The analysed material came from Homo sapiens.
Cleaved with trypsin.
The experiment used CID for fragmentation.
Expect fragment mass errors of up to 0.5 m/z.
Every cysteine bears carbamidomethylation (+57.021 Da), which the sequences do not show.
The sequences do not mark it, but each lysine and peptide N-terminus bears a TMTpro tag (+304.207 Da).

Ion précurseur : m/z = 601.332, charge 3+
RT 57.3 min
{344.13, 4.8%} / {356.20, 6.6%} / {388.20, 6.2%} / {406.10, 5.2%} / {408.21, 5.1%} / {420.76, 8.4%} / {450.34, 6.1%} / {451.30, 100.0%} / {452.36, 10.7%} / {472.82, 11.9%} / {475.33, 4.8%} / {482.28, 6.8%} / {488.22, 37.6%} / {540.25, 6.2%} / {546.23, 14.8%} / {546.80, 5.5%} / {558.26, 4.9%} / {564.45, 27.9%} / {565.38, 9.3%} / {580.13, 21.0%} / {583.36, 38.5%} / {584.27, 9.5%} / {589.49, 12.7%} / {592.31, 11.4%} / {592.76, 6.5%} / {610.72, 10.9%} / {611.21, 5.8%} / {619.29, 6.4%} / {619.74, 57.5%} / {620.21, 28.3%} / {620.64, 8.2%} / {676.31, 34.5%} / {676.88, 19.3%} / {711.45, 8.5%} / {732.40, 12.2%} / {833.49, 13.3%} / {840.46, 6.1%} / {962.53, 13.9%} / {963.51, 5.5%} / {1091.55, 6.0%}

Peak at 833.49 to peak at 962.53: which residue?
A residue mass of 129.04, that of glutamate (E), matches the observed gap of 129.04.

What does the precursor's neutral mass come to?
The neutral mass is 1800.974 Da, from (m/z − 1.00728) × 3.

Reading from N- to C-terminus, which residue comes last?
Lysine, written K.

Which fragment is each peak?
- y3++, 356.20
- b5-H2O++, 408.21
- y4++, 420.76
- y1, 451.30
- y1 isotope, 452.36
- b6-H2O++, 472.82
- b2, 475.33
- b7++, 546.23
- y2, 564.45
- y2 isotope, 565.38
- b8-H2O++, 610.72
- b8++, 619.74
- b9++, 676.31
- y3, 711.45
- b4, 732.40
- b5, 833.49
- y4, 840.46
- b6, 962.53
- b6 isotope, 963.51
- b7, 1091.55

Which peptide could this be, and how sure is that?
GIQETEEM[+15.9949]LK
Assignment confidence: 99%